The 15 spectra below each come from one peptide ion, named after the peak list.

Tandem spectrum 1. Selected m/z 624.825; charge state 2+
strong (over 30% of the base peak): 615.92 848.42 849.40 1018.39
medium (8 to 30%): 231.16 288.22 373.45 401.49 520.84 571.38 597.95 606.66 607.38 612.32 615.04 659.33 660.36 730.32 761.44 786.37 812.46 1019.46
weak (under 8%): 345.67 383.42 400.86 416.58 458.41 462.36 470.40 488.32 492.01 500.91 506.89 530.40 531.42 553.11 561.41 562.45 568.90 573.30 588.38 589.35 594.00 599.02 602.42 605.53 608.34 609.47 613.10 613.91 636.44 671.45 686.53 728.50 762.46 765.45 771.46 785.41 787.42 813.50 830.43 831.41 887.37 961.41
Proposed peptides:
  TEGISTSDIVAR 0.99
Formula: C51H89N15O21 | Residues whose order the peaks leave open: T1-E2, I9-R12
Peak labels: 231.16 (b2), 288.22 (b3), 401.49 (b4), 458.41 (y4), 488.32 (b5), 571.38 (b6-H2O), 573.30 (y5), 589.35 (b6), 615.92 (prec-H2O 2+), 660.36 (y6), 761.44 (y7), 762.46 (y7 isotope), 830.43 (y8-H2O), 831.41 (y8-NH3), 848.42 (y8), 849.40 (y8 isotope), 1018.39 (y10), 1019.46 (y10 isotope)

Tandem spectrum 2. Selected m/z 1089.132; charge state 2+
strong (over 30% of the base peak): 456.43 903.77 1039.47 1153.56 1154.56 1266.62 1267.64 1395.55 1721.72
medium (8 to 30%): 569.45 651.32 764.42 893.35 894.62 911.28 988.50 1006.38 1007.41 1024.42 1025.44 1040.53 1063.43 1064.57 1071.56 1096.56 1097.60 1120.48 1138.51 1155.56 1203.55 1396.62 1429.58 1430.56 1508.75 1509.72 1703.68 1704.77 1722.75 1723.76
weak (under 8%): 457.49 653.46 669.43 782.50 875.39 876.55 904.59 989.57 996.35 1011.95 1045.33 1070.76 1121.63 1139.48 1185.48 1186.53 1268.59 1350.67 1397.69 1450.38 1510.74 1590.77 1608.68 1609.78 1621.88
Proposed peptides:
  GLGGSPSLLEIGGPPYLLPLVK 0.90
Formula: C103H169N23O28 | Residues whose order the peaks leave open: G1-S5, P6-S7, P14-L17, P19-K22
Peak labels: 569.45 (y5), 651.32 (b8-H2O), 764.42 (b9-H2O), 782.50 (b9), 893.35 (b10-H2O), 894.62 (y17-H2O 2+), 903.77 (y17 2+), 911.28 (b10), 996.35 (a11), 1006.38 (b11-H2O), 1007.41 (b11-H2O isotope), 1024.42 (b11), 1025.44 (b11 isotope), 1039.47 (y9), 1040.53 (y9 isotope), 1063.43 (b12-H2O), 1064.57 (b12-H2O isotope), 1096.56 (y10), 1097.60 (y10 isotope), 1120.48 (b13-H2O), 1121.63 (b13-H2O isotope), 1138.51 (b13), 1139.48 (b13 isotope), 1153.56 (y11), 1154.56 (y11 isotope), 1266.62 (y12), 1267.64 (y12 isotope), 1395.55 (y13), 1396.62 (y13 isotope), 1508.75 (y14), 1509.72 (y14 isotope), 1590.77 (b17-H2O), 1608.68 (b17), 1609.78 (b17 isotope), 1621.88 (y15), 1721.72 (b18), 1722.75 (b18 isotope)

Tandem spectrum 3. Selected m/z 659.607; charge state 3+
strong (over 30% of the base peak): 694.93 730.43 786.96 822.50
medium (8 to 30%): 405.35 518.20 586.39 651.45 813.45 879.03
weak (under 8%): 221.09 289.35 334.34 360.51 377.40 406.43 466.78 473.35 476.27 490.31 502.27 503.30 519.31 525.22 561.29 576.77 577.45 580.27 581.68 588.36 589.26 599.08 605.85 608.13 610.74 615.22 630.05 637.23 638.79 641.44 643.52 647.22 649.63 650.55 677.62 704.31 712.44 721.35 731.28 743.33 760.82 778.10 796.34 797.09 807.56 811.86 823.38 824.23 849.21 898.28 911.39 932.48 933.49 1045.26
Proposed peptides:
  C(+45.99)ALAIASC(+45.99)C(+45.99)APFNYHVR 0.99
Formula: C83H129N23O21S6 | Residues whose order the peaks leave open: C1-A2, P11-R17
Peak labels: 334.34 (b3), 405.35 (b4), 406.43 (b4 isotope), 466.78 (y7 2+), 502.27 (y8 2+), 518.20 (b5), 519.31 (b5 isotope), 576.77 (y9 2+), 586.39 (y15 3+), 589.26 (b6), 651.45 (y10 2+), 694.93 (y11 2+), 730.43 (y12 2+), 786.96 (y13 2+), 813.45 (y14-H2O 2+), 822.50 (y14 2+), 879.03 (y15 2+), 932.48 (y7), 933.49 (y7 isotope), 1045.26 (b10)

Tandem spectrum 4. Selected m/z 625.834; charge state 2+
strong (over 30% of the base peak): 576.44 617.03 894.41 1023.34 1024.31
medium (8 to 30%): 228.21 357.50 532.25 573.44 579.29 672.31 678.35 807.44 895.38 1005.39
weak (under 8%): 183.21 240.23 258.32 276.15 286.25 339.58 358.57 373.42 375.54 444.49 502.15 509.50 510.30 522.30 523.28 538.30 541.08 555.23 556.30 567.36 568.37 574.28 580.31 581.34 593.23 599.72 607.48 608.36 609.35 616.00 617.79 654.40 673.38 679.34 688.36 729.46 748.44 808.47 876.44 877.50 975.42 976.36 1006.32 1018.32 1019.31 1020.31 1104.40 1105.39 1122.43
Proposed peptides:
  VKESEVGFVEK 0.99
Formula: C56H91N13O19 | Residues whose order the peaks leave open: F8-V9
Peak labels: 228.21 (b2), 276.15 (y2), 522.30 (y4), 555.23 (b5-H2O), 573.44 (b5), 574.28 (b5 isotope), 576.44 (y10 2+), 579.29 (y5), 580.31 (y5 isotope), 617.03 (prec-H2O 2+), 672.31 (b6), 673.38 (b6 isotope), 678.35 (y6), 679.34 (y6 isotope), 729.46 (b7), 807.44 (y7), 808.47 (y7 isotope), 894.41 (y8), 895.38 (y8 isotope), 975.42 (b9), 976.36 (b9 isotope), 1005.39 (y9-H2O), 1006.32 (y9-H2O isotope), 1023.34 (y9), 1024.31 (y9 isotope), 1104.40 (b10), 1105.39 (b10 isotope)

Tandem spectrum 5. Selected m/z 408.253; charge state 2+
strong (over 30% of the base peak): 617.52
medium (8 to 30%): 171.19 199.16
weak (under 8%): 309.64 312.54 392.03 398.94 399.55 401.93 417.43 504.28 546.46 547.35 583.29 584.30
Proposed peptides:
  VVISGNVK 0.90
Formula: C36H66N10O11 | Residues whose order the peaks leave open: G5-K8
Peak labels: 171.19 (a2), 199.16 (b2), 312.54 (b3), 417.43 (y4), 504.28 (y5), 617.52 (y6)

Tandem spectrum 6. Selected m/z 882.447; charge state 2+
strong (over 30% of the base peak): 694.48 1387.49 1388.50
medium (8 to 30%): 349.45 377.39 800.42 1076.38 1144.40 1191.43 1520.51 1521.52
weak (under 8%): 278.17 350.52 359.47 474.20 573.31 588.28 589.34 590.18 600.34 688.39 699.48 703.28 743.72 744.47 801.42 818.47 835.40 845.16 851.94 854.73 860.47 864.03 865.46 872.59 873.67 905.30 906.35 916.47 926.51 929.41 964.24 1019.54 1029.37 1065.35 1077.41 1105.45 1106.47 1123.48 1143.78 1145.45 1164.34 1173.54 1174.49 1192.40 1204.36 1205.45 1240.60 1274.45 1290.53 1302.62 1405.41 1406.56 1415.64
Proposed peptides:
  YGGVPVDFETVQIDPK 0.99
Formula: C81H122N18O26 | Residues whose order the peaks leave open: Y1-G3, Q12-I13, P15-K16
Peak labels: 278.17 (b3), 377.39 (b4), 573.31 (b6), 600.34 (y5), 688.39 (b7), 694.48 (y12 2+), 699.48 (y6), 743.72 (y13 2+), 800.42 (y7), 801.42 (y7 isotope), 835.40 (b8), 929.41 (y8), 1076.38 (y9), 1077.41 (y9 isotope), 1164.34 (b11), 1173.54 (y10-H2O), 1191.43 (y10), 1192.40 (y10 isotope), 1290.53 (y11), 1387.49 (y12), 1388.50 (y12 isotope), 1405.41 (b13), 1406.56 (b13 isotope), 1520.51 (b14), 1521.52 (b14 isotope)

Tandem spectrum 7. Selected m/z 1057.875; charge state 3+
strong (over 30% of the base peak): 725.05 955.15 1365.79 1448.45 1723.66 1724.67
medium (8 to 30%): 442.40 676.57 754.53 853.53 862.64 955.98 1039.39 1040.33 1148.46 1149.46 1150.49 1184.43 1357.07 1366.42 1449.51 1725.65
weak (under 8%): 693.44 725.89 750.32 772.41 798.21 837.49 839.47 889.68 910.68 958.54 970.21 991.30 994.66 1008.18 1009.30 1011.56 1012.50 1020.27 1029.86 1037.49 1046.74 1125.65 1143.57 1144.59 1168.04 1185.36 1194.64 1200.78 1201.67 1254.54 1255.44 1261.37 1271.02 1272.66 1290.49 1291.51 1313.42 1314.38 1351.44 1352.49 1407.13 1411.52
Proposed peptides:
  NMLAWRPWEPLLSEPPPNQWTWPPTK 0.90
Formula: C151H215N37O37S | Residues whose order the peaks leave open: N1-L3, A4-R6, P7-E9, P10-L12, S13-E14, N18-T21, P23-K26
Peak labels: 442.40 (y4), 676.57 (y11 2+), 725.05 (y12 2+), 754.53 (b12 2+), 772.41 (b6), 853.53 (b14-H2O 2+), 862.64 (b14 2+), 994.66 (y17 2+), 1008.18 (b17 2+), 1037.49 (b8-H2O), 1184.43 (b9), 1185.36 (b9 isotope), 1200.78 (y20 2+), 1254.54 (y10), 1255.44 (y10 isotope), 1272.66 (b21 2+), 1351.44 (y11), 1352.49 (y11 isotope), 1357.07 (b22-NH3 2+ or b22-H2O 2+), 1365.79 (b22 2+), 1366.42 (a11), 1407.13 (y23 2+), 1448.45 (y12), 1449.51 (y12 isotope), 1723.66 (b14), 1724.67 (b14 isotope)

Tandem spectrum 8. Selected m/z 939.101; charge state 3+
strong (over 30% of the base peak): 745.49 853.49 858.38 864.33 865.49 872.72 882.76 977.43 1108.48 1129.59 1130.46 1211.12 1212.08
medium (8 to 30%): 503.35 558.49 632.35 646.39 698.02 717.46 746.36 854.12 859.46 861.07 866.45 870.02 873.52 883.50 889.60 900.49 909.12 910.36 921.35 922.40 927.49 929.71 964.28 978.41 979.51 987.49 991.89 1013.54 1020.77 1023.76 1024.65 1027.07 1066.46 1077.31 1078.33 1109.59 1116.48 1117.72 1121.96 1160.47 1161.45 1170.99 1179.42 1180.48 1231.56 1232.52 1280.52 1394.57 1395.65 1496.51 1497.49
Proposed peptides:
  SLGHYC(+45.99)QEITNEYDEEIIESLKR 0.99
Formula: C120H187N31O43S2 | Residues whose order the peaks leave open: S1-L2, C6-E8, T10-E12, S20-R23
Peak labels: 503.35 (y4), 632.35 (y5), 698.02 (y11 2+), 745.49 (y6), 746.36 (y6 isotope), 853.49 (y20 3+), 858.38 (y7), 859.46 (y7 isotope), 870.02 (y14 2+), 872.72 (y21 3+), 964.28 (b8), 987.49 (y8), 1027.07 (b17-H2O 2+), 1077.31 (b9), 1078.33 (b9 isotope), 1116.48 (y9), 1129.59 (y18 2+), 1160.47 (b10-H2O), 1211.12 (y19 2+), 1231.56 (y10), 1232.52 (y10 isotope), 1394.57 (y11), 1395.65 (y11 isotope)

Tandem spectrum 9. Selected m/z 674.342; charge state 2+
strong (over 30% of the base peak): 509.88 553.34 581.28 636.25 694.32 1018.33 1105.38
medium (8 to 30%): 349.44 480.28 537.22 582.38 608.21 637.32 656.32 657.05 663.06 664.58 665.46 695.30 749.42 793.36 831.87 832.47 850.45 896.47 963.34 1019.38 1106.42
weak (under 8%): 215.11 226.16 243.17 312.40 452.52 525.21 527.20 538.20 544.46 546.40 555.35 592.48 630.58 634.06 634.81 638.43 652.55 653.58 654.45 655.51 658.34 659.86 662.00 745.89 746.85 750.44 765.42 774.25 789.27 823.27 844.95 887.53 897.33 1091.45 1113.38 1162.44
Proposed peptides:
  EISPQVLTMSDK 0.99
Formula: C57H98N14O21S | Residues whose order the peaks leave open: E1-I2, P4-Q5, S10-K12
Peak labels: 215.11 (a2), 243.17 (b2), 349.44 (y3), 480.28 (y4), 509.88 (y9 2+), 527.20 (a5), 537.22 (b5-H2O), 553.34 (y10 2+), 555.35 (b5), 581.28 (y5), 582.38 (y5 isotope), 636.25 (b6-H2O), 665.46 (prec-H2O 2+), 694.32 (y6), 695.30 (y6 isotope), 749.42 (b7-H2O), 793.36 (y7), 850.45 (b8-H2O), 1018.33 (y9), 1019.38 (y9 isotope), 1105.38 (y10), 1106.42 (y10 isotope)

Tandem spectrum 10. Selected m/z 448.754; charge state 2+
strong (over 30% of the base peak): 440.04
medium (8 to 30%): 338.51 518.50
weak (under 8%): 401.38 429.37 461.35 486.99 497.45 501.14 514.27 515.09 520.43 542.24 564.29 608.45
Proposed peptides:
  QGFLIYR 0.90
Formula: C43H65N11O10 | Residues whose order the peaks leave open: Q1-F3, Y6-R7
Peak labels: 338.51 (y2), 429.37 (b4-NH3), 440.04 (prec-H2O 2+), 542.24 (b5-NH3), 564.29 (y4)

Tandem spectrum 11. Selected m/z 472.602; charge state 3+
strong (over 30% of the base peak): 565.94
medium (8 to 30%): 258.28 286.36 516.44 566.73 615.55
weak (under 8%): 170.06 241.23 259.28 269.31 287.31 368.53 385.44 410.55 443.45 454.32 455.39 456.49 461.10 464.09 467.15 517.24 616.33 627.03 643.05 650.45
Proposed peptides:
  WVVVLC(+45.99)NLKPAK 0.99
Formula: C66H110N16O14S2 | Residues whose order the peaks leave open: V4-L5, C6-K12
Peak labels: 258.28 (a2), 286.36 (b2), 385.44 (b3), 410.55 (y7 2+), 516.44 (y9 2+), 565.94 (y10 2+), 615.55 (y11 2+)

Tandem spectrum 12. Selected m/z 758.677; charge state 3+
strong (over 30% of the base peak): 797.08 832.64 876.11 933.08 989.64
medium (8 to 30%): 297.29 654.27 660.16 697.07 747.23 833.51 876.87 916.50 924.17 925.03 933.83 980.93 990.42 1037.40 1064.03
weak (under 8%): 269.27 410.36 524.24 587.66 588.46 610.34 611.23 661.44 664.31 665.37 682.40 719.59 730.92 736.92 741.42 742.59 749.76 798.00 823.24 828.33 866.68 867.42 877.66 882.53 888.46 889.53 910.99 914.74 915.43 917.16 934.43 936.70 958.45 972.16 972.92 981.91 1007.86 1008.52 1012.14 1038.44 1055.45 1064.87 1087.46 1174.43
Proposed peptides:
  FC(+45.99)INSASLAFHPFEEETAKS 0.99
Formula: C101H148N24O32S2 | Residues whose order the peaks leave open: S7-L8, P12-S20
Peak labels: 297.29 (b2 or b5-H2O 2+), 524.24 (b4), 611.23 (b5), 654.27 (a6 or y18-H2O 3+), 660.16 (y18 3+), 661.44 (y11 2+), 682.40 (b6), 697.07 (y12 2+), 797.08 (y14 2+), 832.64 (y15 2+), 876.11 (y16 2+), 882.53 (b8), 924.17 (y17-H2O 2+), 933.08 (y17 2+), 980.93 (y18-NH3 2+ or y18-H2O 2+), 989.64 (y18 2+), 1037.40 (y9), 1038.44 (y9 isotope), 1064.03 (y19 2+), 1174.43 (y10)

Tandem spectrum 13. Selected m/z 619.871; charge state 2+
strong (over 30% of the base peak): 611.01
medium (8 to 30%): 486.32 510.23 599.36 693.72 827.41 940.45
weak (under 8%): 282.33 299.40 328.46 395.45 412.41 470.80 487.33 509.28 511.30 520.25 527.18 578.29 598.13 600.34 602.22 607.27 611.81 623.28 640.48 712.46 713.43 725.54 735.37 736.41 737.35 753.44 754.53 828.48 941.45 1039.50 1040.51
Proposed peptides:
  QAVLDLIPIEK 0.99
Formula: C57H99N13O17 | Residues whose order the peaks leave open: Q1-A2, P8-K11
Peak labels: 299.40 (b3), 486.32 (y4), 487.33 (y4 isotope), 510.23 (b5-NH3), 511.30 (b5-NH3 isotope), 599.36 (y5), 600.34 (y5 isotope), 611.01 (prec-H2O 2+), 623.28 (b6-NH3), 712.46 (y6), 713.43 (y6 isotope), 736.41 (b7-NH3), 737.35 (b7-NH3 isotope), 753.44 (b7), 754.53 (b7 isotope), 827.41 (y7), 828.48 (y7 isotope), 940.45 (y8), 941.45 (y8 isotope), 1039.50 (y9), 1040.51 (y9 isotope)

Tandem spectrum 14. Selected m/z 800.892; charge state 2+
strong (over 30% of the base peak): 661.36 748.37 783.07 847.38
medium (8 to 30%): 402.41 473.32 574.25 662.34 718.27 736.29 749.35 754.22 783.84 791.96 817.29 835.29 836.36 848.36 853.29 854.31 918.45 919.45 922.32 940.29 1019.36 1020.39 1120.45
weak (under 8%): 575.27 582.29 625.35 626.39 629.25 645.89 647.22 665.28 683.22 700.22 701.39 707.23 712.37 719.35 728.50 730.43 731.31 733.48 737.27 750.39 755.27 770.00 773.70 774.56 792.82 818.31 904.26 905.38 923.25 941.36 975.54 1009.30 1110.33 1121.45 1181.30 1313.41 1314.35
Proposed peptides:
  STEYTTAVSSTANLR 0.99
Formula: C66H109N19O27 | Residues whose order the peaks leave open: S1-Y4, A12-N13, L14-R15
Peak labels: 473.32 (y4), 574.25 (y5), 575.27 (y5 isotope), 582.29 (b5), 661.36 (y6), 662.34 (y6 isotope), 665.28 (b6-H2O), 683.22 (b6), 731.31 (y7-NH3), 736.29 (b7-H2O), 737.27 (b7-H2O isotope), 748.37 (y7), 749.35 (y7 isotope), 754.22 (b7), 755.27 (b7 isotope), 791.96 (prec-H2O 2+), 835.29 (b8-H2O), 836.36 (b8-H2O isotope), 847.38 (y8), 848.36 (y8 isotope), 853.29 (b8), 854.31 (b8 isotope), 918.45 (y9), 919.45 (y9 isotope), 922.32 (b9-H2O), 923.25 (b9-H2O isotope), 940.29 (b9), 941.36 (b9 isotope), 1009.30 (b10-H2O), 1019.36 (y10), 1020.39 (y10 isotope), 1110.33 (b11-H2O), 1120.45 (y11), 1313.41 (b13), 1314.35 (b13 isotope)

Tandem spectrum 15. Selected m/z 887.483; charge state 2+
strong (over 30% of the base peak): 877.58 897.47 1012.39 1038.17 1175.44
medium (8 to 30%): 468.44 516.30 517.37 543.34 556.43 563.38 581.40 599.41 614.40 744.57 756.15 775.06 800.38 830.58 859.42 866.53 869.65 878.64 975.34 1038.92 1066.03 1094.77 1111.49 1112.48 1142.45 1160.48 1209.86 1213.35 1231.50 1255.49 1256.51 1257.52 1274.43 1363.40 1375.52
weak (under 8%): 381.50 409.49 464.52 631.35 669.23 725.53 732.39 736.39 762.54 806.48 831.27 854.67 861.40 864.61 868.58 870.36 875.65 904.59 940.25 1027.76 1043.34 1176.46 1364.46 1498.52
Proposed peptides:
  TLAITVYDPSVAPAVEK 0.99
Formula: C81H132N18O26 | Residues whose order the peaks leave open: T1-I4, S10-V11, P13-K17
Peak labels: 543.34 (y5), 581.40 (b6-H2O), 599.41 (b6), 614.40 (y6), 762.54 (b7), 800.38 (y8), 859.42 (b8-H2O), 877.58 (b8), 897.47 (y9), 1012.39 (y10), 1043.34 (b10-H2O), 1142.45 (b11-H2O), 1160.48 (b11), 1175.44 (y11), 1176.46 (y11 isotope), 1231.50 (b12), 1256.51 (y12-H2O), 1257.52 (y12-H2O isotope), 1274.43 (y12), 1375.52 (y13)

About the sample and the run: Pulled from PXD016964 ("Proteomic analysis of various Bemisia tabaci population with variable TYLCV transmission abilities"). The biological material was derived from Bemisia tabaci. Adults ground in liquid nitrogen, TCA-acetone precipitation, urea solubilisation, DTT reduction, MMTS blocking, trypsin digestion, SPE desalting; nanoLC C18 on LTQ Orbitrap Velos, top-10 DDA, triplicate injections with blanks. The sample: material: whole adult insects; medium: cotton seedlings. Proteins were cut into peptides with trypsin. MS instrument: LTQ Orbitrap Velos. Fragment tolerance: 0.5 m/z.